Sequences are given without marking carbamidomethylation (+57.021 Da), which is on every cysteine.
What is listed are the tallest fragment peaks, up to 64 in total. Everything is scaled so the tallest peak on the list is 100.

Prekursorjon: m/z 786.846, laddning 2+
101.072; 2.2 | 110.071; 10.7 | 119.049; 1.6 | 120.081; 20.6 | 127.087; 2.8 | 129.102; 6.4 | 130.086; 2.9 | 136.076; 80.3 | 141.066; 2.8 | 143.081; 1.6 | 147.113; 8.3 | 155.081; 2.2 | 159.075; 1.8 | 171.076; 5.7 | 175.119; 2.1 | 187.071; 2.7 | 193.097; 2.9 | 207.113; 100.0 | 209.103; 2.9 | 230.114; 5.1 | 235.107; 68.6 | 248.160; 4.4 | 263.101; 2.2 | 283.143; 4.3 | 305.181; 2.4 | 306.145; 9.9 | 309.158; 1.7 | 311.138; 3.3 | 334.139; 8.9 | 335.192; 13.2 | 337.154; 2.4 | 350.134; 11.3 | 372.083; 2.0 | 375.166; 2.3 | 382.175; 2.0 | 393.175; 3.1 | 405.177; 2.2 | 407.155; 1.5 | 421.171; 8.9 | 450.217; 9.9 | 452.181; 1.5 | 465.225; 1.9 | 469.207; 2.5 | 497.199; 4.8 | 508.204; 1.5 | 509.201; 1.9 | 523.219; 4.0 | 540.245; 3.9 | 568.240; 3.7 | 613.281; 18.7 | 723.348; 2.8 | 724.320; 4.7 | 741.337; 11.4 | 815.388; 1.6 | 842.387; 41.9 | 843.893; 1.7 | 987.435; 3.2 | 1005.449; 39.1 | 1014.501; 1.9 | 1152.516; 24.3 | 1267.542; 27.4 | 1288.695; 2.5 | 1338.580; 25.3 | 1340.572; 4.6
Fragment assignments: 147.113 is y1; 248.160 is y2; 335.192 is y3; 450.217 is y4; 613.281 is y5; 741.337 is y6; 842.387 is y7; 1005.449 is y8; 1152.516 is y9; 1267.542 is y10; 1338.580 is y11; 235.107 is b2; 306.145 is b3; 421.171 is b4; 568.240 is b5; 129.102 is y1-H2O; 130.086 is y1-NH3; 724.320 is y6-NH3; 987.435 is y8-H2O; 207.113 is a2; 393.175 is a4; 540.245 is a5; 159.075 is internal-AD-CO; 187.071 is internal-AD; 230.114 is internal-TQ; 263.101 is internal-DF; 283.143 is internal-FY-CO; 311.138 is internal-FY; 334.139 is internal-ADF; 350.134 is internal-YAD; 407.155 is internal-QYD; 497.199 is internal-YADF; 508.204 is internal-TQYD; 101.072 is Q immonium; 120.081 is F immonium; 136.076 is Y immonium
Top hit: AYADFYTQYDSTK - very strong, 99%
Chemical formula: C72H97N15O25
Theoretical neutral mass: 1571.6780 Da
Backbone bonds with an ion: 11 of 12
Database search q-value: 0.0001
Protein match: Cytochrome c oxidase subunit 6C (cox6c, Q6ZM23)
Protein positions: 45-57
Species: Danio rerio
Neutral mass: 1571.677 Da
Residues the ladder does not order: A1-Y2

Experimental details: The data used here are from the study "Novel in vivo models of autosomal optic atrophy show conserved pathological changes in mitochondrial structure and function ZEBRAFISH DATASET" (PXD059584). Taxonomy: Danio rerio. Protease for the digest: trypsin. The instrument used was Q Exactive. Processing: isotope clusters collapsed and converted to charge 1; other peaks left as measured.